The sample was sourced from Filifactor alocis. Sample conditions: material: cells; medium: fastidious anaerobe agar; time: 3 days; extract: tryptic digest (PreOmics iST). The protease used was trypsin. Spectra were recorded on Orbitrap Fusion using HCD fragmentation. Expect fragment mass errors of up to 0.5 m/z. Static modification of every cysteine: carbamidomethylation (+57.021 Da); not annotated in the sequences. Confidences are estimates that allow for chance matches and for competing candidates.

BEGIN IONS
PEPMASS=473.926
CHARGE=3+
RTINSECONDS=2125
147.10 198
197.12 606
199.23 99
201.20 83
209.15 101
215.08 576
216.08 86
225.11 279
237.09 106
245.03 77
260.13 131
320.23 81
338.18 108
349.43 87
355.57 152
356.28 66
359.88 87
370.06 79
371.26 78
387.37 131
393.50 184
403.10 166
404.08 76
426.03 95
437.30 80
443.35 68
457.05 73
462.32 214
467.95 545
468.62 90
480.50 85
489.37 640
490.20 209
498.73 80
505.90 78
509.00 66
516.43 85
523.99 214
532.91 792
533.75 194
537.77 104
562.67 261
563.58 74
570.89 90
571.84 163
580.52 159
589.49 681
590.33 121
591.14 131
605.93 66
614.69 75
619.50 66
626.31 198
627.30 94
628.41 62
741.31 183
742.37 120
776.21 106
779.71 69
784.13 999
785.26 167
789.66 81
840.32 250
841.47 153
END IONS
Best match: EILSHVDHTQLK
Reliability: 0.99
Lower-ranked matches: none in contention
Mods: none
Calculated monoisotopic mass: 1418.7518 Da
Explained intensity: 43%
Observed mass: 1418.756 Da
Fragment matches: 147.10: y1+, 215.08: a2+, 225.11: b2-H2O+, 245.03: y4++, 260.13: y2+, 338.18: b3-H2O+, 356.28: b3+, 443.35: b4+, 467.95: p-H2O+++, 489.37: y4+ or y8++, 532.91: y9++, 589.49: y10++, 626.31: y5+, 627.30: y5+ isotope, 741.31: y6+, 840.32: y7+, 841.47: y7+ isotope